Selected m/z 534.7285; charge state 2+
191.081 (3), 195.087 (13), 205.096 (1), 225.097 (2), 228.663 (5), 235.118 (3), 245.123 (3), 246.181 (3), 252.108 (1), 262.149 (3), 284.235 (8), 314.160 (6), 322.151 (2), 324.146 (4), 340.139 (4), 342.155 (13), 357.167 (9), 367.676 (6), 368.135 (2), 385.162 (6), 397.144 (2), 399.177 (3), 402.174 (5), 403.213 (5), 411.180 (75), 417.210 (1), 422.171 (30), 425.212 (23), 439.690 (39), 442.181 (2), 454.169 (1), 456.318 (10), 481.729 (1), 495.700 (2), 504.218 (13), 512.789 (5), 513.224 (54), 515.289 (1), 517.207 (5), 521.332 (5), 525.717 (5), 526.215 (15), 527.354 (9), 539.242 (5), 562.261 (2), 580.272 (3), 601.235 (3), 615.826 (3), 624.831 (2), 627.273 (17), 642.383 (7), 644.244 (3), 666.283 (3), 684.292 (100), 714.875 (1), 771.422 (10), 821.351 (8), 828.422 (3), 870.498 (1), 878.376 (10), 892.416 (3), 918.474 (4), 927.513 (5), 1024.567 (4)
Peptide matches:
1. (carb)-FGHGSDYSR, probability 99%
Modifications: carbamylation on the N-terminus | Chemical formula: C45H61N15O16 | Calculated mass: 1067.4421 Da | Precursor error: +0.4 ppm | Protein match: SAFB-like transcription modulator (SLTM, Q9NWH9) | Protein positions: 755-763 | Measured neutral mass: 1067.442 Da | Stretches of unproven order: S5-D6, S8-R9
Annotation: b1 (191.08); int GH (195.09); y2-NH3 (245.12); int GHG (252.11); y2 (262.15); a3 (357.17); b3 (385.16); int HGSD (397.14); y7-H2O++ (402.17); y7++ (411.18); y3 (425.21); y8++ (439.69); b4 (442.18); parent-H2O++ (525.72); parent-NH3++ (526.22); y5 (627.27); b6 (644.24); y6-H2O (666.28); y6 (684.29); y7 (821.35); y8 (878.38)

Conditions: The sample under study is from Homo sapiens. Experimental condition: strain: BT-474; material: cultured breast cancer cells; extract: full proteome, hydrophilic strong anion exchange fractionation; fraction: 11. Enzyme used for proteolysis: trypsin. Ions fragmented via HCD.